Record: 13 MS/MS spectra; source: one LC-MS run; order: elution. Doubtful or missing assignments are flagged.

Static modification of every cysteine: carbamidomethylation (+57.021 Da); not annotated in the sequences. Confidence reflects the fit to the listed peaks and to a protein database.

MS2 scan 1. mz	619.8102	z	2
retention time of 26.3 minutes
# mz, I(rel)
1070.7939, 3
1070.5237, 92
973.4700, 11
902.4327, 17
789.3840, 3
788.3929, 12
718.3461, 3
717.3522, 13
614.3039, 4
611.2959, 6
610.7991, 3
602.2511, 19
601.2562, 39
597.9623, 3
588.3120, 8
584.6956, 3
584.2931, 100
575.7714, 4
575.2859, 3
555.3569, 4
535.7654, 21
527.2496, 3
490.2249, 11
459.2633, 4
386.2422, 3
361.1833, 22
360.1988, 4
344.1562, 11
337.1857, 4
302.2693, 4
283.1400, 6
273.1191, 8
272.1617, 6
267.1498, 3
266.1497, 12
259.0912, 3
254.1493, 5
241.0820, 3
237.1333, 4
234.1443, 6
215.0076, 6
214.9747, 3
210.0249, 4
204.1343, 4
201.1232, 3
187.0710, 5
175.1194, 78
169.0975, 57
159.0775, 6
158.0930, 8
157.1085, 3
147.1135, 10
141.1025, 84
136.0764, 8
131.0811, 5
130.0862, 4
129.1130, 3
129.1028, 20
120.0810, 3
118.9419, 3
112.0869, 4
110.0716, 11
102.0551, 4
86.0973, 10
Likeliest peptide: APPANAEEVNAR
Confidence: 0.99
Calculated monoisotopic mass: 1237.6051 Da
Bonds covered: 10 of 11
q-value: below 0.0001
Residues the ladder does not order: N10-A11
Peak annotations: y1+ = 175.1194; y3+ = 360.1988; y4+ = 459.2633; y5+ = 588.3120; y6+ = 717.3522; y7+ = 788.3929; y8+ = 902.4327; y9+ = 973.4700; y10+ = 1070.5237; y10++ = 535.7654; y11++ = 584.2931; b2+ = 169.0975; b3+ = 266.1497; b4+ = 337.1857; y1-H2O+ = 157.1085; y1-NH3+ = 158.0930; y10-NH3++ = 527.2496; y11-H2O++ = 575.2859; a2+ = 141.1025; p-H2O++ = 610.7991; p-NH3++ = 611.2959; int(EE-H2O) = 241.0820; int(EE) = 259.0912; int(PAN) = 283.1400; E immonium = 102.0551; R-NH3 immonium = 112.0869; R immonium = 129.1130

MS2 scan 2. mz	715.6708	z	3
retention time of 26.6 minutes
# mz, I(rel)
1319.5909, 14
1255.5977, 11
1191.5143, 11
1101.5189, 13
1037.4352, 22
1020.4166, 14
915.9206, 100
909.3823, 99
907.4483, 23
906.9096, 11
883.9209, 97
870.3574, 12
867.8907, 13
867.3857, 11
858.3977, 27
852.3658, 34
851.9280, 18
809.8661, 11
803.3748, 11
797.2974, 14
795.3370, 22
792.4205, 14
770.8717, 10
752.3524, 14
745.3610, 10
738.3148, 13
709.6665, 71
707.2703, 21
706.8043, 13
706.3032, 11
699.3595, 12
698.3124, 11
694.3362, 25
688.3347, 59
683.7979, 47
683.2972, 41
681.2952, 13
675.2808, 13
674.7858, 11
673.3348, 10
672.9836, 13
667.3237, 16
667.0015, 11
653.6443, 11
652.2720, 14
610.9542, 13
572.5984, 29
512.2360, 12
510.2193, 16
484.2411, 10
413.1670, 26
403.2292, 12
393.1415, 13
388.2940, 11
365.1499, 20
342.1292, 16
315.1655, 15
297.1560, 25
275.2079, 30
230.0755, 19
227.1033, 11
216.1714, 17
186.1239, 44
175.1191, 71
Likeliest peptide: EGKPEDAVAM(+15.99)GHDAGM(+15.99)ELKK
Confidence: 0.90
Calculated monoisotopic mass: 2143.9878 Da
Bonds covered: 10 of 19
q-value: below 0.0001
Residues the ladder does not order: E1-G2, E5-D6, A7-V8, A9-M10, G11-H12, A14-E17
Peak annotations: y2+ = 275.2079; y3+ = 388.2940; y7+ = 792.4205; y8+ = 907.4483; y10+ = 1101.5189; y12+ = 1319.5909; y14++ = 745.3610; y16++ = 867.3857; y17++ = 915.9206; y18+++ = 653.6443; b3+ = 315.1655; y12-CH4SO+ = 1255.5977; y16-H2O++ = 858.3977; y17-CH4SO++ = 883.9209; y17-H2O++ = 906.9096; b3-H2O+ = 297.1560; b17-H2O++ = 870.3574; p-CH4SO+++ = 694.3362; p-H2O+++ = 709.6665; int(PED) = 342.1292; int(PEDA) = 413.1670; int(PEDAV) = 512.2360; y16++ isotope = 867.8907

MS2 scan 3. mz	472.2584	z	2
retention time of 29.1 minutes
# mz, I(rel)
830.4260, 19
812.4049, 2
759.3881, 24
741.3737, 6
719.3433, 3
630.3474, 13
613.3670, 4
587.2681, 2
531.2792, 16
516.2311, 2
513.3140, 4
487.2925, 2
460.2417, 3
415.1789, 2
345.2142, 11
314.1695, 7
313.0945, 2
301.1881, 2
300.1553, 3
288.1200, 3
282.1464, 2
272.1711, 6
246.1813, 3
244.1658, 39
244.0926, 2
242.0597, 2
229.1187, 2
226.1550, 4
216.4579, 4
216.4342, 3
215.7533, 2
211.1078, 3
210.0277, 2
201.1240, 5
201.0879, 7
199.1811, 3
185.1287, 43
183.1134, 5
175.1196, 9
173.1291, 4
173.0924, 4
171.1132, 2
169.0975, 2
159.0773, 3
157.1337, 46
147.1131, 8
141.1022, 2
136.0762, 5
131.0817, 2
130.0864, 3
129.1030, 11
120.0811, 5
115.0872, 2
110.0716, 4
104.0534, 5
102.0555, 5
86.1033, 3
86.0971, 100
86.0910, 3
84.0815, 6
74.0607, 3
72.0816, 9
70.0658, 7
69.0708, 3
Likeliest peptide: IAEVADTPK
Confidence: 0.99
Calculated monoisotopic mass: 942.5022 Da
Bonds covered: 8 of 8
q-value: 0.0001
Residues the ladder does not order: none
Peak annotations: y1+ = 147.1131; y2+ = 244.1658; y3+ = 345.2142; y4+ = 460.2417; y5+ = 531.2792; y6+ = 630.3474; y7+ = 759.3881; y8+ = 830.4260; b2+ = 185.1287; b3+ = 314.1695; y1-H2O+ = 129.1030; y1-NH3+ = 130.0864; y2-H2O+ = 226.1550; y7-H2O+ = 741.3737; a2+ = 157.1337; int(VA) = 171.1132; int(AE-CO) = 173.0924; int(AE) = 201.0879; int(EV-CO) = 201.1240; int(EV-H2O) = 211.1078; int(EV) = 229.1187; int(AEV-H2O) = 282.1464; int(ADT) = 288.1200; int(AEV) = 300.1553; P immonium = 70.0658; V immonium = 72.0816; T immonium = 74.0607; K-NH3 immonium = 84.0815; L/I immonium = 86.0971; E immonium = 102.0555

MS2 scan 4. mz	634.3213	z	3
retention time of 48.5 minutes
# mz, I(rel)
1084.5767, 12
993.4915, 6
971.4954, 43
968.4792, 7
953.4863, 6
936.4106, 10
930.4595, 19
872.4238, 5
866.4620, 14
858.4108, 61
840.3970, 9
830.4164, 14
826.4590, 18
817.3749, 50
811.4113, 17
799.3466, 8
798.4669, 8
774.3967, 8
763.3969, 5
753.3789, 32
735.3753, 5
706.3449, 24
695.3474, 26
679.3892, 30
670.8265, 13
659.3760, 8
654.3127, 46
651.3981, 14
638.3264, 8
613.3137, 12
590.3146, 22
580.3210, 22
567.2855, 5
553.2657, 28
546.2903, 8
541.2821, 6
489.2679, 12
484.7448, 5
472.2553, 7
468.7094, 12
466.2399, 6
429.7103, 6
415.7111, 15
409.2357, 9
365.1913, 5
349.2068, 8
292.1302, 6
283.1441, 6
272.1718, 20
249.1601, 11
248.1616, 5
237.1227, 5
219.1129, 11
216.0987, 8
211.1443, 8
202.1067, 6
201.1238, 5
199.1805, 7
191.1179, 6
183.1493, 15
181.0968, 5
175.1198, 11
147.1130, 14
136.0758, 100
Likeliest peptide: GVAHTTAGYLLYTGM(+15.99)TTK
Confidence: 0.99
Calculated monoisotopic mass: 1899.9400 Da
Bonds covered: 13 of 17
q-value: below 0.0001
Residues the ladder does not order: G1-H4, G14-M15
Peak annotations: y1+ = 147.1130; y2+ = 248.1616; y3+ = 349.2068; y5+ = 553.2657; y6+ = 654.3127; y7+ = 817.3749; y8+ = 930.4595; b4+ = 365.1913; b5+ = 466.2399; b6+ = 567.2855; b7+ = 638.3264; b8+ = 695.3474; b9+ = 858.4108; b9++ = 429.7103; b10+ = 971.4954; b11+ = 1084.5767; y5-CH4SO+ = 489.2679; y6-CH4SO+ = 590.3146; y7-CH4SO+ = 753.3789; y8-CH4SO+ = 866.4620; b9-H2O+ = 840.3970; b10-H2O+ = 953.4863; a9+ = 830.4164; int(AGY) = 292.1302; Y immonium = 136.0758

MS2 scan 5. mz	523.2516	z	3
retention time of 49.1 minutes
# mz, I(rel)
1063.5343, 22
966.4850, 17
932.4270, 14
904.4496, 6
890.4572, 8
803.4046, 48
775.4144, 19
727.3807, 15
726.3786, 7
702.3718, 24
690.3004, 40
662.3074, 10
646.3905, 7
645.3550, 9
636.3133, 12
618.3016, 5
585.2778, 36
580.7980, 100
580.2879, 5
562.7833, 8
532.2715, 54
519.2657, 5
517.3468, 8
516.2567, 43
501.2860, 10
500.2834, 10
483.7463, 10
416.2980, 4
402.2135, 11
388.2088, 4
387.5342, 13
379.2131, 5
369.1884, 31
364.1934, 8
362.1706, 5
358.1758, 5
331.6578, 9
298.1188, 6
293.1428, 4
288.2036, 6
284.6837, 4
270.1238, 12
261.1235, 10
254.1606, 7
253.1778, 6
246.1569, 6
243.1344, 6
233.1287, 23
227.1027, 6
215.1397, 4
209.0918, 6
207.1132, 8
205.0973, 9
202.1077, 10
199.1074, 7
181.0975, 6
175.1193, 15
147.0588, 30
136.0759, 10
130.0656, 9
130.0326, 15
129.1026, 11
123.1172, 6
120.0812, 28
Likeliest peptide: QWESFDEETKLR
Confidence: 0.90
Calculated monoisotopic mass: 1566.7314 Da
Bonds covered: 8 of 11
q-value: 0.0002
Residues the ladder does not order: Q1-E3, D6-E7
Peak annotations: y1+ = 175.1193; y2+ = 288.2036; y3+ = 416.2980; y4+ = 517.3468; y5+ = 646.3905; y7+ = 890.4572; y8++ = 519.2657; y9++ = 562.7833; y6-H2O++ = 379.2131; y10-H2O++ = 618.3016; b2-NH3+ = 298.1188; F immonium = 120.0812

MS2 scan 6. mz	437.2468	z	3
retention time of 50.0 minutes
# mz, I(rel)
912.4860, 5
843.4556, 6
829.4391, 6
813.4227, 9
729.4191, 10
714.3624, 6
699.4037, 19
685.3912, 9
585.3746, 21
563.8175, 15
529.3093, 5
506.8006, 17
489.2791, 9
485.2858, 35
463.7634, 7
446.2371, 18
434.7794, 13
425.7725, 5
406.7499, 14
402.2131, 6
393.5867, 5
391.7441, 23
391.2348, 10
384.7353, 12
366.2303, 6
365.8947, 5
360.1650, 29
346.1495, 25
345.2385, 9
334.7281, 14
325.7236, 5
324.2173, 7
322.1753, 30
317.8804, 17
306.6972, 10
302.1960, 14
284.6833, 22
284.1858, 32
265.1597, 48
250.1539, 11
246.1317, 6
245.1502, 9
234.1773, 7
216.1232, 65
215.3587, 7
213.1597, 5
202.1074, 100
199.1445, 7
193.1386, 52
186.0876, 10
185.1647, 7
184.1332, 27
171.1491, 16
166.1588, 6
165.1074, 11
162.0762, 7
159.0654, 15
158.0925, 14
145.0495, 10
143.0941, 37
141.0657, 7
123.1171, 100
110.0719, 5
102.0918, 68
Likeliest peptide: NAIVVVDAHPFK
Confidence: 0.90
Calculated monoisotopic mass: 1308.7190 Da
Bonds covered: 5 of 11
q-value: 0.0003
Residues the ladder does not order: N1-A2, I3-V4, D7-H9, P10-K12
Peak annotations: y3+ = 391.2348; y6+ = 714.3624; y7+ = 813.4227; y8+ = 912.4860; b2+ = 186.0876; a2+ = 158.0925; H immonium = 110.0719

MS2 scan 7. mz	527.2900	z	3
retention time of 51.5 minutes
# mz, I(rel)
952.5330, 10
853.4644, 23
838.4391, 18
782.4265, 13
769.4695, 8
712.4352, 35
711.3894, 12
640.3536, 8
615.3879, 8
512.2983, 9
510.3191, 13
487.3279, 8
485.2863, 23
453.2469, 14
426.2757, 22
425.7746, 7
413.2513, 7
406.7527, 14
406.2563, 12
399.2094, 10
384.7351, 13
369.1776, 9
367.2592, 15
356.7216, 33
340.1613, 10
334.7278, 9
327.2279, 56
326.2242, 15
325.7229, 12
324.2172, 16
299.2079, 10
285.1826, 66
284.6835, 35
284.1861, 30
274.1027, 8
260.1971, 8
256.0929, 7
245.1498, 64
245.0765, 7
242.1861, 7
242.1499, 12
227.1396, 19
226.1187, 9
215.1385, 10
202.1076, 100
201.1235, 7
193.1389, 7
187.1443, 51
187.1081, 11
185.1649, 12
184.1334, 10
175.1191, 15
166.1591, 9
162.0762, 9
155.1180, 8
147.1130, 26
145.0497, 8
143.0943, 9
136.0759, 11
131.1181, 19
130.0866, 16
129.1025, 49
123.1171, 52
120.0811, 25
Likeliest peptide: LQDASLVAAAQLSHR
Confidence: 0.90
Calculated monoisotopic mass: 1578.8478 Da
Bonds covered: 9 of 14
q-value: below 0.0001
Residues the ladder does not order: L1-Q2, D3-L6, S13-H14
Peak annotations: y1+ = 175.1191; y3+ = 399.2094; y4+ = 512.2983; y5+ = 640.3536; y6+ = 711.3894; y7+ = 782.4265; y8+ = 853.4644; y9+ = 952.5330; b2+ = 242.1499

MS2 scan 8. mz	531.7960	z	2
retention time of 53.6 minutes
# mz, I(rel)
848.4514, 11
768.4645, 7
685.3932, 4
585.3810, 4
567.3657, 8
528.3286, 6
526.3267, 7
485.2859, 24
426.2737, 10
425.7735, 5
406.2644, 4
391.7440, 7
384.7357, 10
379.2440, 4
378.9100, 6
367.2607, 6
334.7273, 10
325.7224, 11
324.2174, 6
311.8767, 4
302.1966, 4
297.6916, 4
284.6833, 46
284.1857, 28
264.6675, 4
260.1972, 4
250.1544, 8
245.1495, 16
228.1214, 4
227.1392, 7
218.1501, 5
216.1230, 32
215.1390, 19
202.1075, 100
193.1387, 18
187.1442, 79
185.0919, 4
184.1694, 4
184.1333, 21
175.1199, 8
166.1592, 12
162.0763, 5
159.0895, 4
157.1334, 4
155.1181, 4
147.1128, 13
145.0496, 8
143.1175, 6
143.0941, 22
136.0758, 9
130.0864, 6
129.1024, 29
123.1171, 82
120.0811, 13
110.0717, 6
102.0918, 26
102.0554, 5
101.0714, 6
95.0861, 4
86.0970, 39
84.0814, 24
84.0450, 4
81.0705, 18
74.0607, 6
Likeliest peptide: TLTTAEWIK
Confidence: 0.90
Calculated monoisotopic mass: 1061.5757 Da
Bonds covered: 3 of 8
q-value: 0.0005
Residues the ladder does not order: T1-L2, T3-W7
Peak annotations: y1+ = 147.1128; y2+ = 260.1972; y7+ = 848.4514; b2+ = 215.1390; y1-H2O+ = 129.1024; y1-NH3+ = 130.0864; a1+ = 74.0607; a2+ = 187.1442; E-H2O immonium = 84.0450; K-NH3 immonium = 84.0814; L/I immonium = 86.0970; E immonium = 102.0554; W immonium = 159.0895

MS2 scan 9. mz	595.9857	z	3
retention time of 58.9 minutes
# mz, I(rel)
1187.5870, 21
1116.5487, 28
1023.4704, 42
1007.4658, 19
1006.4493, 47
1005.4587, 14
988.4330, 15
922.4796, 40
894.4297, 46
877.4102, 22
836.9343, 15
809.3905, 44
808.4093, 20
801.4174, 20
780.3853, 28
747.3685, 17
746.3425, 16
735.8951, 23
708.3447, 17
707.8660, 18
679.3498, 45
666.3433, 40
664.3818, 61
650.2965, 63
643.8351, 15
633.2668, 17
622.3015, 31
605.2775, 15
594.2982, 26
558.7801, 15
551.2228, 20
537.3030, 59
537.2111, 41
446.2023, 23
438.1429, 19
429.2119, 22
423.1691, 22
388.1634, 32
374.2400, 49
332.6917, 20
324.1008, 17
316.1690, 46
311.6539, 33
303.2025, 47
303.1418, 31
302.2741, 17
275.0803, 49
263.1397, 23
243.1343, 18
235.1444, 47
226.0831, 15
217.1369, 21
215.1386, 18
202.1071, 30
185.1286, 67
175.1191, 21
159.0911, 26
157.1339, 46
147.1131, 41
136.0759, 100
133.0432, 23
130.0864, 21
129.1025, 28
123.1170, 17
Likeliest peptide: IAMLAVAGHLTQQNYR
Confidence: 0.99
Calculated monoisotopic mass: 1784.9356 Da
Bonds covered: 11 of 15
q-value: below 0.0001
Residues the ladder does not order: G8-H9, Q12-Y15
Peak annotations: y1+ = 175.1191; y5+ = 708.3447; y6+ = 809.3905; y7+ = 922.4796; y9+ = 1116.5487; y9++ = 558.7801; y10+ = 1187.5870; y10++ = 594.2982; y11++ = 643.8351; y12++ = 679.3498; y13++ = 735.8951; y14++ = 801.4174; y15++ = 836.9343; b2+ = 185.1286; b3+ = 316.1690; a2+ = 157.1339; Y immonium = 136.0759
Probably co-isolated: VYCNILENNEYAGVK [z=3] - y1+ = 147.1131; b2+ = 263.1397; y3+ = 303.2025; y4+ = 374.2400; b3+ = 423.1691; b4+ = 537.2111; y5+ = 537.3030; b5+ = 650.2965; y6+ = 666.3433; y7+ = 780.3853; y8+ = 894.4297; y9+ = 1023.4704

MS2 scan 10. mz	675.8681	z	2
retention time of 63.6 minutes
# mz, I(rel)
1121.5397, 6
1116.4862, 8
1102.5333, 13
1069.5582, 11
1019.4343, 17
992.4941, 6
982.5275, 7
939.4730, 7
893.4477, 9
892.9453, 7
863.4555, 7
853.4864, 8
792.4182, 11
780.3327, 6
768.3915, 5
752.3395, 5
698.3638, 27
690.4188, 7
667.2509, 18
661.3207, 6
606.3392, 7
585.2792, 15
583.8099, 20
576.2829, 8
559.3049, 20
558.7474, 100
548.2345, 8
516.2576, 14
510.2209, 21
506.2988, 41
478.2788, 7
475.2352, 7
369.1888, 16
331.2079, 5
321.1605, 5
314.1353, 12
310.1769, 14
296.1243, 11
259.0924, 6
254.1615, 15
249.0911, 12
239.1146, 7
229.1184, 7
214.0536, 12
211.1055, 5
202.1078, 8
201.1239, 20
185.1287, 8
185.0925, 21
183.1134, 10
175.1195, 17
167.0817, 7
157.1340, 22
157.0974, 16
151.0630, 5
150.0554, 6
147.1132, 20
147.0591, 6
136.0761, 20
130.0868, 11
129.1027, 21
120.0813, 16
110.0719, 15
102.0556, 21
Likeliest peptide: ALPSEYAIPVYK
Confidence: 0.99
Calculated monoisotopic mass: 1349.7231 Da
Bonds covered: 8 of 11
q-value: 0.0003
Residues the ladder does not order: A1-L2, A7-I8, P9-V10
Peak annotations: y1+ = 147.1132; y2+ = 310.1769; y4+ = 506.2988; y6+ = 690.4188; y7+ = 853.4864; y8+ = 982.5275; y9+ = 1069.5582; y10++ = 583.8099; b2+ = 185.1287; b6+ = 661.3207; y1-H2O+ = 129.1027; y1-NH3+ = 130.0868; a2+ = 157.1340; int(PSE-H2O) = 296.1243; int(PSE) = 314.1353; int(PSEYA) = 548.2345; E immonium = 102.0556; Y immonium = 136.0761
Probably co-isolated: EVEEAWQFGVR [z=2] - y1+ = 175.1195; b2+ = 229.1184; y3+ = 331.2079; y4+ = 478.2788; y5+ = 606.3392; y6+ = 792.4182; y7+ = 863.4555; y8+ = 992.4941; y9+ = 1121.5397

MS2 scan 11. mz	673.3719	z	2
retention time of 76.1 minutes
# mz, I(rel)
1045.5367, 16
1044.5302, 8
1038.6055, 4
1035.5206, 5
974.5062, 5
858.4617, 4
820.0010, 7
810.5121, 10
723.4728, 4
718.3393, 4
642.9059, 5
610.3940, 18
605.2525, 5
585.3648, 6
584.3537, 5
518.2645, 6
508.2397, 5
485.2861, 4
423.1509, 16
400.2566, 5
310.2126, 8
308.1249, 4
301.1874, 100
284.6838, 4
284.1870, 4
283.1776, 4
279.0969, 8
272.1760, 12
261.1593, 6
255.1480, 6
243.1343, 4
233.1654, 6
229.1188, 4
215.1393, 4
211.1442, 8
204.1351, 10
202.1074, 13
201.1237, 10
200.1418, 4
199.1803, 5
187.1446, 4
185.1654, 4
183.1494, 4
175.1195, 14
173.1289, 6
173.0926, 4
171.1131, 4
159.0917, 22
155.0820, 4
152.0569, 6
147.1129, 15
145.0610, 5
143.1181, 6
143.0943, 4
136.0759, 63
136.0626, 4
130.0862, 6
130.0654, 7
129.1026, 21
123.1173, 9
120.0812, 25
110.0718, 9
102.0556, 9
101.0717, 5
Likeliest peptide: SGYDLSLPLVPGK
Confidence: 0.99
Calculated monoisotopic mass: 1344.7289 Da
Bonds covered: 10 of 12
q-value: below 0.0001
Residues the ladder does not order: S1-G2, P8-L9
Peak annotations: y1+ = 147.1129; y2+ = 204.1351; y3+ = 301.1874; y4+ = 400.2566; y6+ = 610.3940; y7+ = 723.4728; y8+ = 810.5121; b2+ = 145.0610; b3+ = 308.1249; b4+ = 423.1509; y1-H2O+ = 129.1026; y1-NH3+ = 130.0862; y3-H2O+ = 283.1776; b6-H2O+ = 605.2525; b7-H2O+ = 718.3393; int(PG) = 155.0820; int(LS-CO) = 173.1289; int(LP-CO) = 183.1494; int(LS) = 201.1237; int(LP) = 211.1442; int(DL) = 229.1188; int(YD) = 279.0969; int(PLV) = 310.2126; Y immonium = 136.0759

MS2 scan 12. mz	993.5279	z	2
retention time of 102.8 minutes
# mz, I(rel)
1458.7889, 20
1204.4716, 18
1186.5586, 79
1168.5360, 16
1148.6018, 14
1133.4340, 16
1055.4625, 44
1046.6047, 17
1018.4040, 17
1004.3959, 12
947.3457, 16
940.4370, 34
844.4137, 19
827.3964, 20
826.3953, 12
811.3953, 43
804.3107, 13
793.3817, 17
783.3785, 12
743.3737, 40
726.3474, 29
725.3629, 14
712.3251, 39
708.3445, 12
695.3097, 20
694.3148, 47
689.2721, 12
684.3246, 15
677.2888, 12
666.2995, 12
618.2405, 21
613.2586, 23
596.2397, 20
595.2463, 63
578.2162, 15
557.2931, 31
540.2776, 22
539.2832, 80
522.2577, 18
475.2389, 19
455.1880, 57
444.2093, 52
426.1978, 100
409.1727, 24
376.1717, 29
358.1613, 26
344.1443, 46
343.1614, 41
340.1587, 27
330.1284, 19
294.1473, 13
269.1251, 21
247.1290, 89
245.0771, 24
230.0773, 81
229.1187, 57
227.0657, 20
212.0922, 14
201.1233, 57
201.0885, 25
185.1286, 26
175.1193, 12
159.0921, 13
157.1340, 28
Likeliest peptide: AILDDPDTVLQVTDMVLK
Confidence: 0.60
Also possible: none of these 0.40
Peak annotations: y9+ = 1046.6047; y13+ = 1458.7889; b2+ = 185.1286; a2+ = 157.1340

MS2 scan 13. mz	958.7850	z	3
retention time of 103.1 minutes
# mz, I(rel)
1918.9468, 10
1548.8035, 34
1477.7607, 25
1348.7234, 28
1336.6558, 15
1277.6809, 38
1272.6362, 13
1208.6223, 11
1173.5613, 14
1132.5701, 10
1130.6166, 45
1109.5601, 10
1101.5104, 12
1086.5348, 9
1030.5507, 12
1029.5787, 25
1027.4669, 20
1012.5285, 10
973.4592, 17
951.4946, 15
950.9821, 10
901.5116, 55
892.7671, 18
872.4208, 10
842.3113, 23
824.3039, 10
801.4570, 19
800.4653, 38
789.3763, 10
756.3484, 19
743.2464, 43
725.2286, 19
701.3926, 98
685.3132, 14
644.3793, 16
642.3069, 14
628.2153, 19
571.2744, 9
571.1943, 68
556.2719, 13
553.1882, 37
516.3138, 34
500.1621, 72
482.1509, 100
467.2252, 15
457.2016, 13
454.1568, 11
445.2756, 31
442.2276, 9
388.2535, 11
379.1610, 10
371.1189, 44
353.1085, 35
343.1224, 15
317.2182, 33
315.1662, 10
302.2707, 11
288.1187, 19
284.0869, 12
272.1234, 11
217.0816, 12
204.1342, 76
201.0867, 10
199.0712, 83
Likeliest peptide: (-17.03)-QGDSEAGDVNPSSVAEAFTQTVGQAGAIGK
Confidence: 0.99
Calculated monoisotopic mass: 2873.3315 Da
Bonds covered: 22 of 29
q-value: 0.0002
Residues the ladder does not order: Q1-D3, N10-V14, G29-K30
Peak annotations: y2+ = 204.1342; y3+ = 317.2182; y4+ = 388.2535; y5+ = 445.2756; y6+ = 516.3138; y7+ = 644.3793; y8+ = 701.3926; y9+ = 800.4653; y10+ = 901.5116; y11+ = 1029.5787; y12+ = 1130.6166; y13+ = 1277.6809; y14+ = 1348.7234; y15+ = 1477.7607; y16+ = 1548.8035; b3+ = 284.0869; b4+ = 371.1189; b5+ = 500.1621; b6+ = 571.1943; b7+ = 628.2153; b8+ = 743.2464; b9+ = 842.3113; y20-H2O++ = 950.9821; b4-H2O+ = 353.1085; b5-H2O+ = 482.1509; b6-H2O+ = 553.1882; b8-H2O+ = 725.2286; b9-H2O+ = 824.3039; a4+ = 343.1224; int(SE-H2O) = 199.0712; int(EA) = 201.0867; int(SE) = 217.0816; int(GDV) = 272.1234; int(SEA) = 288.1187; int(PSSVA) = 442.2276; int(PSSVAE) = 571.2744

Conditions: The specimen is from Ectocarpus siliculosus. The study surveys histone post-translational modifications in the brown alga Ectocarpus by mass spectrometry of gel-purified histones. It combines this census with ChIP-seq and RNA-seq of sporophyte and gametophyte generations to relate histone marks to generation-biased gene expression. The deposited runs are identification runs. Sample details: strain: Ec32; material: histones from isolated nuclei; extract: acid-extracted histones, SDS-PAGE gel band, protease digest. Proteolytic enzyme: trypsin. Acquisition details: instrument Q Exactive HF-X, fragmentation HCD.